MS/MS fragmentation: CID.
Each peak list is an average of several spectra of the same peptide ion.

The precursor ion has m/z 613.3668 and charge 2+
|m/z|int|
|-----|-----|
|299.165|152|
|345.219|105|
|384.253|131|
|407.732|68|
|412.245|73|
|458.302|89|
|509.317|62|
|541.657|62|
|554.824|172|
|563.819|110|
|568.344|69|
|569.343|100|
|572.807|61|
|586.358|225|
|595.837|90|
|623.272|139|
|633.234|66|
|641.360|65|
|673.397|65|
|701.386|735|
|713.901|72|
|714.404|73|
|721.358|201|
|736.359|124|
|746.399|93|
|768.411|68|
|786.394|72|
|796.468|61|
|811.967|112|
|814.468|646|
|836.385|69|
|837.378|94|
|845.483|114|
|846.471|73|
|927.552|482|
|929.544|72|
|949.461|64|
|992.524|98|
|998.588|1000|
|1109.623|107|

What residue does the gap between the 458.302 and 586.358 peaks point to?
Spacing 128.056 -> glutamine (Q), residue mass 128.059.

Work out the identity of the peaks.
  998.588 y9
  701.386 y6
  814.468 y7
  927.552 y8
  586.358 y5
  554.824 y10-H2O++
  299.165 b3
  384.253 a4
  563.819 y10++
  1109.623 y10-NH3
  345.219 y3
  569.343 y5-NH3
  458.302 y4
  412.245 b4
  768.411 b7
  407.732 y7++
  796.468 y7-H2O

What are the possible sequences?
VQALIDQLGLR (confidence 99%)